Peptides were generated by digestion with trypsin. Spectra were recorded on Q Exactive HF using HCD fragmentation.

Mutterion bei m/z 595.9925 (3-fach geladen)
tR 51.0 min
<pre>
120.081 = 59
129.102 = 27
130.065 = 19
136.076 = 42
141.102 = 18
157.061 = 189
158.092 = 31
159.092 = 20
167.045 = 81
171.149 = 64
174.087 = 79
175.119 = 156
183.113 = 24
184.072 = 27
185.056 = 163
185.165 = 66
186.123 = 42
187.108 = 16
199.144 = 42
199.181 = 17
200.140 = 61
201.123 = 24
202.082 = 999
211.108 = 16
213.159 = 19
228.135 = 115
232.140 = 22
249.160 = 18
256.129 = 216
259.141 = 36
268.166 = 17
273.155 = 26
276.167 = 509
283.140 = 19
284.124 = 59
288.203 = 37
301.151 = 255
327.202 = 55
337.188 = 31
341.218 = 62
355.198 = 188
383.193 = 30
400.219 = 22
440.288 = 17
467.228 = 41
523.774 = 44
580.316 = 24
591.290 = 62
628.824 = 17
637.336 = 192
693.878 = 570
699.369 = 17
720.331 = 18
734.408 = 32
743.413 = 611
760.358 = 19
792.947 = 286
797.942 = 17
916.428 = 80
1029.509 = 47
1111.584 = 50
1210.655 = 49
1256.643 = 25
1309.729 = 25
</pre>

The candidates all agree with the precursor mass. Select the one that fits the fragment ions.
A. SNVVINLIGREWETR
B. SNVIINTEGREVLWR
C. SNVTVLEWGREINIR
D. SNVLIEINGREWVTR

SNVVINLIGREWETR, candidate A. Matching b and y ions: 14 for A, 5 for B, 6 for C and 6 for D.

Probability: 99%
Peaks accounted for:
158.09  y1-NH3
159.09  imm. W
171.15  int VV-CO
174.09  a2
175.12  y1
184.07  b2-H2O
185.06  b2-NH3
185.17  int VI-CO
199.14  int VV
200.14  int IN-CO
202.08  b2
213.16  int VI
228.14  int IN
259.14  y2-NH3
273.16  a3
276.17  y2
283.14  b3-H2O
284.12  b3-NH3
301.15  b3
327.20  int VIN
341.22  int INL
383.19  b4-NH3
400.22  b4
440.29  int VINL
467.23  y7++
523.77  y8++
580.32  y9++
591.29  y4
628.82  y10-NH3++
637.34  y10++
693.88  y11++
720.33  y5
734.41  y12-H2O++
743.41  y12++
792.95  y13++
916.43  y7-NH3
1029.51  y8-NH3
1256.64  y10-NH3